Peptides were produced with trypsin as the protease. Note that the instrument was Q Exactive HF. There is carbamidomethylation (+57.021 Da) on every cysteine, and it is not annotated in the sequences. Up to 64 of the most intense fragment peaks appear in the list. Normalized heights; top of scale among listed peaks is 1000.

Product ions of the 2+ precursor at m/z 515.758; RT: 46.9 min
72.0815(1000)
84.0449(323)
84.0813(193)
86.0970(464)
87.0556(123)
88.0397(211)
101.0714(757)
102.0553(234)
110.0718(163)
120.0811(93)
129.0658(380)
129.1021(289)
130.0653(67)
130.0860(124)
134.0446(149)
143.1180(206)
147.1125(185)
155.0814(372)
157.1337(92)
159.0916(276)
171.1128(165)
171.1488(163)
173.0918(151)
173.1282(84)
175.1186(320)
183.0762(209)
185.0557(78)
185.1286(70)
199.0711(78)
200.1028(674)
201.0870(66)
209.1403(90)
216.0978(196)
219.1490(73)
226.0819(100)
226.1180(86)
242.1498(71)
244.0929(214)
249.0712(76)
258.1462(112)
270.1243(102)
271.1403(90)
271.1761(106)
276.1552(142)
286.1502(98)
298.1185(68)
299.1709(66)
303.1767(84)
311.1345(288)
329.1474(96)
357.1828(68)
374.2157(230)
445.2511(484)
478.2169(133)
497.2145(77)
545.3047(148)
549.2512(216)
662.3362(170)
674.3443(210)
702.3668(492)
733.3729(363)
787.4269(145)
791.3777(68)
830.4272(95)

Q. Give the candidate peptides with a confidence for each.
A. EAQWAAAQR (99%)

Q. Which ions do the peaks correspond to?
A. 101.0714 -> Imm-Q, 702.3668 -> y6+, 445.2511 -> y4+, 84.0449 -> Imm-E-H2O, 175.1186 -> y1+, 311.1345 -> b3-H2O+, 159.0916 -> Imm-W, 102.0553 -> a1+, 374.2157 -> y3+, 183.0762 -> b2-H2O+, 173.0918 -> a2+, 286.1502 -> y2-NH3+, 329.1474 -> b3+, 830.4272 -> y7+, 271.1403 -> AAQ internal, 303.1767 -> y2+, 497.2145 -> b4-H2O+, 201.0870 -> b2+